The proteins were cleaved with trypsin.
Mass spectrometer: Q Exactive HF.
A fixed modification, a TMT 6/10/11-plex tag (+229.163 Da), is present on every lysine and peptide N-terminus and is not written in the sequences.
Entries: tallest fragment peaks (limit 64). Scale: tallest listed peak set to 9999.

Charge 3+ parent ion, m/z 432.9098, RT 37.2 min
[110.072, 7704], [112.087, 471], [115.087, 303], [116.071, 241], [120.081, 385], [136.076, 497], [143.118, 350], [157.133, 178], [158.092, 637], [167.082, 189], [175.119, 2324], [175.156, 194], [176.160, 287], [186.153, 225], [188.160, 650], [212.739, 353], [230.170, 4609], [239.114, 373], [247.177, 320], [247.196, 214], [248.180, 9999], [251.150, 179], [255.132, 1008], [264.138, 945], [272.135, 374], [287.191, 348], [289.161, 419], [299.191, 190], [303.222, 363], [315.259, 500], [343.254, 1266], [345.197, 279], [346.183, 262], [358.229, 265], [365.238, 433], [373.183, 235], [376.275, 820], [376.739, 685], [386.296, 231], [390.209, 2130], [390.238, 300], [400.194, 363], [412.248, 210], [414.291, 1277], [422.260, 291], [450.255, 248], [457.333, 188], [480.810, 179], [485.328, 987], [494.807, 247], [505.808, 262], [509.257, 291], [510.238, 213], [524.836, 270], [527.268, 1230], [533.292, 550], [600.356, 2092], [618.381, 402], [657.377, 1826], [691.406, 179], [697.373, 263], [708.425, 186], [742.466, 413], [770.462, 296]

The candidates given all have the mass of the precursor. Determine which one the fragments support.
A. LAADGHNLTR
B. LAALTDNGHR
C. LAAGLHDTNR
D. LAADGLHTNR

LAADGLHTNR (D).

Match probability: 0.99
Fragment assignments:
110.072	Imm-H
112.087	Imm-R-17
158.092	y1-17
175.119	y1
230.170	intact tag
239.114	int HT
251.150	int LH
255.132	y4-18^2+
264.138	y4^2+
272.135	y2-17
289.161	y2
315.259	a1
343.254	b1
373.183	y3-17
386.296	a2
390.209	y3
414.291	b2
457.333	a3
485.328	b3
509.257	y4-18
510.238	y4-17
527.268	y4
600.356	b4
657.377	b5
697.373	y6
742.466	a6
770.462	b6